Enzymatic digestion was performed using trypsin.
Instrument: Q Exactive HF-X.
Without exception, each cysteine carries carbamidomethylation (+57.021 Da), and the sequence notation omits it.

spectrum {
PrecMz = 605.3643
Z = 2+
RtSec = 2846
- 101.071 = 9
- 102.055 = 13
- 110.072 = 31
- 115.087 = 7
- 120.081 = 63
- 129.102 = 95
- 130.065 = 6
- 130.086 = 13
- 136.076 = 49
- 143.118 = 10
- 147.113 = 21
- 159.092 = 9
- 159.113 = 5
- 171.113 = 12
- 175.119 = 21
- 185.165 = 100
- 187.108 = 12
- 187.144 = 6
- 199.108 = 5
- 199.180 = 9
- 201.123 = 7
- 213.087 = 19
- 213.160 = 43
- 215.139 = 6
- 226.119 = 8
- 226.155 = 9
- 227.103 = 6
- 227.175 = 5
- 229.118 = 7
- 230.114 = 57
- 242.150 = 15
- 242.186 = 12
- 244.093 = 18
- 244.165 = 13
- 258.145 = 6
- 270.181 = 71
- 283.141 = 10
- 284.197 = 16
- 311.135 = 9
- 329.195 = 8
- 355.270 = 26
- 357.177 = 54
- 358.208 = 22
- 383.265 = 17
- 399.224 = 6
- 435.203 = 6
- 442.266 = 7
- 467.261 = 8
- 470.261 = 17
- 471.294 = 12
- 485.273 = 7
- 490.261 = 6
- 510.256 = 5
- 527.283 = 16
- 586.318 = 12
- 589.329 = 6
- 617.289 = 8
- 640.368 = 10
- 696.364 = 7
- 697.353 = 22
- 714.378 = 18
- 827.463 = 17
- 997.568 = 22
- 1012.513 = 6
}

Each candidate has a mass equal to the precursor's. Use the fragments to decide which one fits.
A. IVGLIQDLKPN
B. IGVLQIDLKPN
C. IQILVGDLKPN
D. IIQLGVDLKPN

Answer: A, IVGLIQDLKPN. Matches (b and y ions) = 10 for A, 8 for B, 5 for C and 5 for D.

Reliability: 99%
Peak assignments: 185.165 = a2, 270.181 = b3, 230.114 = y2, 357.177 = internal IQD, 213.160 = b2, 355.270 = a4, 997.568 = y9, 697.353 = y6-NH3, 358.208 = y3, 213.087 = y2-NH3, 714.378 = y6, 470.261 = internal LIQD, 827.463 = y7, 383.265 = b4, 284.197 = internal GLI, 586.318 = y5, 471.294 = y4, 242.186 = a3, 101.071 = imm(Q), 485.273 = internal QDLK, 696.364 = y6-H2O